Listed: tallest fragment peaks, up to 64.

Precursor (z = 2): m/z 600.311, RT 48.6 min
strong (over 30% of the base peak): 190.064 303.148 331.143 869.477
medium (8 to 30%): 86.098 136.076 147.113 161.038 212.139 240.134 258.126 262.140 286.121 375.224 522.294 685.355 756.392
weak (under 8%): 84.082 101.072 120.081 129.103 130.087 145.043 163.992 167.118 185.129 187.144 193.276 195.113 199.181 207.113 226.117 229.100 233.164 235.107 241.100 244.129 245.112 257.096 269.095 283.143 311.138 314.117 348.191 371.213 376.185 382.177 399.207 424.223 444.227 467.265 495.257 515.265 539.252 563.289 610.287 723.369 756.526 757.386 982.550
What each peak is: 84.082 = Imm-K-NH3; 86.098 = Imm-L/I; 120.081 = Imm-F; 129.103 = y1-H2O; 130.087 = y1-NH3; 136.076 = Imm-Y; 147.113 = y1; 185.129 = LA internal; 190.064 = a1; 207.113 = AY-CO internal; 235.107 = AY internal; 244.129 = y2-H2O; 245.112 = y2-NH3; 262.140 = y2; 283.143 = YF-CO internal; 303.148 = a2; 311.138 = YF internal; 331.143 = b2; 348.191 = LAY internal; 375.224 = y3; 376.185 = FLD internal; 382.177 = AYF internal; 424.223 = YFL internal; 444.227 = b3; 495.257 = LAYF internal; 515.265 = b4; 522.294 = y4; 539.252 = YFLD internal; 685.355 = y5; 756.392 = y6; 869.477 = y7
Sequence: (+57.02)-C(+57.02)LLAYFLDK
P(correct): 70%
Observed mass: 1198.607 Da

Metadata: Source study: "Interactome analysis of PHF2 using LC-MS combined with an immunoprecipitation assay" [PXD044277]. Source organism: Homo sapiens. Experimental condition: strain: HepG2; material: cells; genotype: overexpression of Flag/SBP-tagged PHF2; extract: anti-Flag affinity pull-down; treatment: bait: Flag/SBP-PHF2. The digest was prepared with trypsin. Acquisition: HCD on Q Exactive.